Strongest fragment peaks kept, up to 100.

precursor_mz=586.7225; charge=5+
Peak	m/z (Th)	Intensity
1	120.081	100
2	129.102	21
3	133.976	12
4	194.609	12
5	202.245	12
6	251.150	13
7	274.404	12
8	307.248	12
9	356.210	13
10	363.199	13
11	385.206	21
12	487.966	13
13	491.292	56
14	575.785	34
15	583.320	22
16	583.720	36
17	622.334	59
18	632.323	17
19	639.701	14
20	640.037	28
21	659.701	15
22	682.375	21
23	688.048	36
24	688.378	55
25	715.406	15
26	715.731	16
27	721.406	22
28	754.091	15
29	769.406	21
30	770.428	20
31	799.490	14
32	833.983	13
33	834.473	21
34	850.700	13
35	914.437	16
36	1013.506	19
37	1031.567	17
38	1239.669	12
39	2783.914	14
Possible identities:
1. NERSALNEVHLVVMRLLSVFMSRTK (very likely, 90%)
Modified residues: none; Molecular formula: C127H217N39O36S2; Calculated mass: 2928.5790 Da; Explained intensity: 65%; Cleavages seen: 9 of 24; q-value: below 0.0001; Order not fixed by the main ion series: N1-N7, V12-S18, S22-K25
Annotation: 491.292 y4+; 622.334 y5+; 769.406 y6+; 385.206 y6++; 833.983 y14++; 639.701 y16+++; 715.731 y18+++; 914.437 b8+; 1013.506 b9+; 575.785 b10++; 632.323 b11++; 1031.567 b18++; 688.048 b18+++; 129.102 y1-H2O+; 583.320 parent-NH3^5; 251.150 int HL; 120.081 F immonium; 640.037 y16+++ isotope; 688.378 b18+++ isotope

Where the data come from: Enzyme used for proteolysis: trypsin. The peptide ions were fragmented by HCD; the mass spectrometer was Orbitrap Exploris 480.